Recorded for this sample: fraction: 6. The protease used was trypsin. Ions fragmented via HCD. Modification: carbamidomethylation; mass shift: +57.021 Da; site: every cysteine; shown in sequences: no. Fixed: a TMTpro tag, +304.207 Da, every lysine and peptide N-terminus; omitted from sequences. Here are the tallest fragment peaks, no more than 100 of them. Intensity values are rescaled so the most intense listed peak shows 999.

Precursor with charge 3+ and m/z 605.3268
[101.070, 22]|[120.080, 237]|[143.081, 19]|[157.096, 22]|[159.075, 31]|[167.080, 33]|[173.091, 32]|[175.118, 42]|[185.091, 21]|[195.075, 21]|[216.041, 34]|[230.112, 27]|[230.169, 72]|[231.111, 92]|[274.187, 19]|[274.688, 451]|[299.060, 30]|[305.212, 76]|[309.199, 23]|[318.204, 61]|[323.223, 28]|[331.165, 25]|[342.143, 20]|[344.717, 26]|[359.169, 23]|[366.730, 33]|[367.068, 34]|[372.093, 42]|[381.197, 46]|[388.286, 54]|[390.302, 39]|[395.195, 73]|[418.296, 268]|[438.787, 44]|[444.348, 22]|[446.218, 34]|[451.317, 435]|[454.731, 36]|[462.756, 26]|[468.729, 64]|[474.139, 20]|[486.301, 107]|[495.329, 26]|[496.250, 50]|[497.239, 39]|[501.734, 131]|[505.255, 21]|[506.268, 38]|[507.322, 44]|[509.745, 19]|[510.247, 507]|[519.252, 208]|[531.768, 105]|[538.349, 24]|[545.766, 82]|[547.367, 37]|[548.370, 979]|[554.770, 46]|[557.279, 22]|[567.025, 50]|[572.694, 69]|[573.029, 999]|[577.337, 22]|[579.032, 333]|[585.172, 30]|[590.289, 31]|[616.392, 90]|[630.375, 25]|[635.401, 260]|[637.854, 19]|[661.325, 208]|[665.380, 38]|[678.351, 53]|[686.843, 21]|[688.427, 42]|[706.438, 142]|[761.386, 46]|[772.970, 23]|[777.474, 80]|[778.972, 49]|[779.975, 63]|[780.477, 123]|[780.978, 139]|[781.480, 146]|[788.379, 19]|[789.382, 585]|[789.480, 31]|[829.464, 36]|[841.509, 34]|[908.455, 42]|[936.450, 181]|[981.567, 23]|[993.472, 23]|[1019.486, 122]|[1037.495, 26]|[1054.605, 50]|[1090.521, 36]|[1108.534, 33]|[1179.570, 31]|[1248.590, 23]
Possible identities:
* IY[Phospho]QFTAASPK (near certain)
Mods: phosphorylation on Y2
Bond coverage: 9 of 9
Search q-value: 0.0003
Precursor neutral mass: 1812.959 Da
Residues the ladder does not order: none
Annotated peaks:
m/z 451.317: y1
m/z 548.370: y2
m/z 274.688: y2²⁺
m/z 635.401: y3
m/z 318.204: y3²⁺
m/z 706.438: y4
m/z 777.474: y5
m/z 418.296: b1
m/z 661.325: b2
m/z 789.382: b3
m/z 936.450: b4
m/z 1037.495: b5
m/z 1108.534: b6
m/z 1179.570: b7
m/z 309.199: y3-H2O²⁺
m/z 688.427: y4-H2O
m/z 344.717: y4-H2O²⁺
m/z 1019.486: b5-H2O
m/z 1090.521: b6-H2O
m/z 1248.590: b8-H2O
m/z 390.302: a1
m/z 761.386: a3
m/z 908.455: a4
m/z 143.081: internal AA
m/z 157.096: internal SP-CO
m/z 159.075: internal AS
m/z 167.080: internal SP-H2O
m/z 173.091: internal TA
m/z 185.091: internal SP
m/z 230.112: internal AAS
m/z 372.093: internal Y[Phospho]Q
m/z 101.070: imm Q
m/z 120.080: imm F
m/z 216.041: imm Y(ph)
m/z 305.212: whole tag